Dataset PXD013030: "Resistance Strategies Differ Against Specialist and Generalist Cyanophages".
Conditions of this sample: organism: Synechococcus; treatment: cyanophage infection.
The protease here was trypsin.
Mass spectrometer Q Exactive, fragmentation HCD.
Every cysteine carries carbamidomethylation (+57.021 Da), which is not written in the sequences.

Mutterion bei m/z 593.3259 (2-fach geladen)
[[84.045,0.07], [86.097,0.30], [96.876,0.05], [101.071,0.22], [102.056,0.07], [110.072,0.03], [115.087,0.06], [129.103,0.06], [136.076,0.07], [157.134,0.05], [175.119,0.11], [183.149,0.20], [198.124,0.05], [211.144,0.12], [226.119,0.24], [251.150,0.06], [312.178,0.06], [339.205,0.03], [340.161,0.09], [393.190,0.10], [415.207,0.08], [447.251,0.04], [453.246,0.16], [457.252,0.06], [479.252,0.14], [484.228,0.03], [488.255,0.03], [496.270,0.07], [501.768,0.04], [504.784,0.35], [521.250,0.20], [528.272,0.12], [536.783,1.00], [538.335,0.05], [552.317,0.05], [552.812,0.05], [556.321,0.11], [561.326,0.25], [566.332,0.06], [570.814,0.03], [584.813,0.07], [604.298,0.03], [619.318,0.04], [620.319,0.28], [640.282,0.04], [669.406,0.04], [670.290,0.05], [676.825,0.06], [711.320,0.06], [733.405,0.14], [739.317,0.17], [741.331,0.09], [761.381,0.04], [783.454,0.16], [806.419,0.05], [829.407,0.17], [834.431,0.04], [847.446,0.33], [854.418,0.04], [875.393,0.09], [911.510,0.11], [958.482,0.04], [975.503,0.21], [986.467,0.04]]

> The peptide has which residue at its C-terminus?
It is arginine (R).

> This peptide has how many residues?
Its length is 10 residues.

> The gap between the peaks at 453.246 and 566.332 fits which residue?
A residue mass of 113.084, that of leucine or isoleucine (L/I), matches the observed gap of 113.086.

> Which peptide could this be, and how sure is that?
  LPQNLVQAM(ox)R, very high

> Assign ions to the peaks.
536.783 (y9++), 504.784 (y9-CH4SO++), 847.446 (y7+), 86.097 (Imm-L/I), 620.319 (y5+), 561.326 (prec-CH4SO++), 226.119 (internal PQ), 101.071 (Imm-Q), 975.503 (y8+), 183.149 (a2+), 521.250 (y4+), 453.246 (b4+), 733.405 (y6+), 211.144 (b2+), 528.272 (y9-NH3++), 175.119 (y1+), 911.510 (y8-CH4SO+), 556.321 (y5-CH4SO+), 393.190 (y3+), 340.161 (internal PQN), 84.045 (Imm-Q-NH3), 584.813 (prec-NH3++), 457.252 (y4-CH4SO+), 566.332 (b5+), 538.335 (a5+), 552.317 (internal PQNLV), 198.124 (internal PQ-CO), 669.406 (y6-CH4SO+), 958.482 (y8-NH3+), 488.255 (y8++), 339.205 (b3+)

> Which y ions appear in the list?
y1, y3, y4, y5, y6, y7, y8 and y9.

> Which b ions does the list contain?
b2, b3, b4 and b5.

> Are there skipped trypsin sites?
Missed sites: 0.